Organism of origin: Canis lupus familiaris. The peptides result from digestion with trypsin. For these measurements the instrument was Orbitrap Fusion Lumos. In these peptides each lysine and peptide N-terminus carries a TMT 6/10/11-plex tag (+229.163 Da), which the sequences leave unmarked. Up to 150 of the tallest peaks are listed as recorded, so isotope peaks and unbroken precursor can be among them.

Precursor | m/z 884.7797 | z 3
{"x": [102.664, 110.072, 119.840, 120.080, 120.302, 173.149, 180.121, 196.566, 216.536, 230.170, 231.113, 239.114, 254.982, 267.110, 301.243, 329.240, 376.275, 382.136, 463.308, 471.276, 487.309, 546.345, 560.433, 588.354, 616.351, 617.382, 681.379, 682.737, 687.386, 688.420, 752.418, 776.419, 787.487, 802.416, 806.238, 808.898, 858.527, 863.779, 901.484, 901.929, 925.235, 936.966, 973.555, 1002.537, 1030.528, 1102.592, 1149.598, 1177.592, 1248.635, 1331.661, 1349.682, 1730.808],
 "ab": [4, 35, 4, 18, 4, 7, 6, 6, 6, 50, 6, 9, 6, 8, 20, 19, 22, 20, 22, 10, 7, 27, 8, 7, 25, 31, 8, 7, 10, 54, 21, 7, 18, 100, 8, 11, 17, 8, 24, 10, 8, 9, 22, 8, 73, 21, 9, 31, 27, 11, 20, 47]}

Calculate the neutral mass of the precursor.
2651.317 Da, i.e. (m/z − 1.00728) × 3.

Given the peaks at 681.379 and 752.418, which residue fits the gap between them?
The gap equals 71.039 and corresponds to alanine (A), which has a residue mass of 71.037.

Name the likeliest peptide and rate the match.
VTGEADVEFATHEDAVAAM[+15.9949]SK
Estimated confidence: 0.99

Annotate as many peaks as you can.
110.072 is imm(H) | 120.080 is imm(F) | 230.170 is intact tag | 239.114 is int. TH | 267.110 is int. HE | 301.243 is a1 | 329.240 is b1 | 376.275 is y1 | 382.136 is int. HED | 463.308 is y2 | 487.309 is b3 | 546.345 is y3-CH4SO | 588.354 is a4 | 616.351 is b4 | 617.382 is y4-CH4SO | 681.379 is y4 | 687.386 is b5 | 688.420 is y5-CH4SO | 752.418 is y5 | 787.487 is y6-CH4SO | 802.416 is b6 | 858.527 is y7-CH4SO | 901.484 is b7 | 973.555 is y8-CH4SO | 1002.537 is a8 | 1030.528 is b8 | 1102.592 is y9-CH4SO | 1149.598 is a9 | 1177.592 is b9 | 1248.635 is b10 | 1331.661 is b11-H2O | 1349.682 is b11 | 1730.808 is b14

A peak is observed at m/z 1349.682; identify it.
The signal at m/z 1349.682 is annotated b11: the first 11 residues (VTGEADVEFAT), charge 1+.

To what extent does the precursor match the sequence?
The error is +0.7 ppm, given a calculated m/z of 884.7791.

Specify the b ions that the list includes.
b1, b3, b4, b5, b6, b7, b8, b9, b10, b11 and b14.